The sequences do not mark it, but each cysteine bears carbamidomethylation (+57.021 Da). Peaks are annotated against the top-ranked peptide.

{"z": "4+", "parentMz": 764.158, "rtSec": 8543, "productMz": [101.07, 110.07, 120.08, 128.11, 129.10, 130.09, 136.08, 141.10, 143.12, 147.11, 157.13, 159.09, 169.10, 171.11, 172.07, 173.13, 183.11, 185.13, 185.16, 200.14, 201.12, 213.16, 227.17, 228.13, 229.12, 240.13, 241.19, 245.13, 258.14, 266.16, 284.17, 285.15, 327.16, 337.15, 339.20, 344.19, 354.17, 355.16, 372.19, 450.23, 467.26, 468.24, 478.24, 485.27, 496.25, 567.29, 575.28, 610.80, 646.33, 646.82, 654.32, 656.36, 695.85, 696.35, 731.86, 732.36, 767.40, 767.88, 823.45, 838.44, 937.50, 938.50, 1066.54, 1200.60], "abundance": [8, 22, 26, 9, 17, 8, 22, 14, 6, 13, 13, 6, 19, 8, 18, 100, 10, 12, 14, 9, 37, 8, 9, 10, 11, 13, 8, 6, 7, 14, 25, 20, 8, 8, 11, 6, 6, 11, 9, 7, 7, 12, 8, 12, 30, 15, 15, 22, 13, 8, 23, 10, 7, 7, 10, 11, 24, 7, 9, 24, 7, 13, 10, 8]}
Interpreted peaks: 101.07 (immonium Q) | 110.07 (immonium H) | 129.10 (y1-H2O) | 130.09 (y1-NH3) | 141.10 (int. AP-CO) | 143.12 (int. IG-CO) | 147.11 (y1) | 157.13 (int. AI-CO) | 169.10 (int. AP) | 171.11 (int. IG) | 172.07 (int. GN) | 173.13 (a2) | 183.11 (b2-H2O) | 185.13 (int. AI) | 185.16 (int. LV-CO) | 200.14 (int. NL-CO) | 201.12 (b2) | 213.16 (int. LV) | 228.13 (int. NL) | 229.12 (int. VE) | 240.13 (b3-H2O) | 258.14 (b3) | 266.16 (y2-H2O) | 284.17 (y2) | 285.15 (int. IGN) | 339.20 (int. VAPA) | 344.19 (a4) | 354.17 (b4-H2O) | 355.16 (b4-NH3) | 372.19 (b4) | 467.26 (b5-H2O) | 468.24 (b5-NH3) | 478.24 (y4-H2O) | 485.27 (b5) | 496.25 (y4) | 567.29 (y5) | 654.32 (y6) | 767.40 (y7) | 838.44 (y8) | 937.50 (y9) | 1066.54 (y10)
Plausible peptides: {"SIGNLVAPAPNREQVEQAIEVALSAPDHK": "almost certain"}
PTMs: none | Theoretical neutral mass: 3052.5942 Da | Bonds covered: 13 of 28 | Precursor neutral mass: 3052.603 Da | Order not fixed by the main ion series: S1-I2, V6-I19, P26-D27

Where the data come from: Proteins were proteolysed with trypsin. Setup: Q Exactive, HCD.